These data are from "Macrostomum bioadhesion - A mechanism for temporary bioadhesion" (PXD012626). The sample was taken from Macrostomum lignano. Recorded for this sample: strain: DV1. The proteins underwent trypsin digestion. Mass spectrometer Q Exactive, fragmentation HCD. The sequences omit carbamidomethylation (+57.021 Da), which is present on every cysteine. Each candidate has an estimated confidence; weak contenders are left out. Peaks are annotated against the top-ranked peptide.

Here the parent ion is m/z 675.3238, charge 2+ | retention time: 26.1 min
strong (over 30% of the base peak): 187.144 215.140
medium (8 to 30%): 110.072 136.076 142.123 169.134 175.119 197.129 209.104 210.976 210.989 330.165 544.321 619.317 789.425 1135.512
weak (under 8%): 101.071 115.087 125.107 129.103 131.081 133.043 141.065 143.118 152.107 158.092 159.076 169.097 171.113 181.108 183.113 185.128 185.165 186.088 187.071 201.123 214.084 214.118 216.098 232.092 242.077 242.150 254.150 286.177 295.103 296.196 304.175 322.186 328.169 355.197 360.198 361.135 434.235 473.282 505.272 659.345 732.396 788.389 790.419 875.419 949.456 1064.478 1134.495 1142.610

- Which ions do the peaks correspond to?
  y1 +R (175.12); y4 +STA (434.24); y5 +A (505.27); y6 +N (619.32); y7 +L (732.40); y8 +G (789.43); y9 +C (949.46); y10 +D (1064.48); y11 +A (1135.51); b2 +TL (215.14); b3 +A (286.18); y1-NH3 (158.09); b2-H2O (197.13); a2 (187.14); int AS-CO (131.08); int AS-H2O (141.07); int GL-CO (143.12); int AS (159.08); int GL (171.11); int LA (185.13); int NA (186.09); int AD (187.07); imm. C(cam) (133.04)

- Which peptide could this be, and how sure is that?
  TLADCGLNASTAR
Estimated confidence: 90%

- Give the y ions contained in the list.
  y1, y4, y5, y6, y7, y8, y9, y10 and y11.

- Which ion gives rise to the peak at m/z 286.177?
  The identity of the m/z 286.177 peak is b3: the first 3 residues (TLA), charge 1+.

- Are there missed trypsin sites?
  No.

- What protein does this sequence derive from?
  Ubiquitin-like domain-containing protein (BOX15_Mlig009225g1, A0A267H4B7), residues 57 to 69.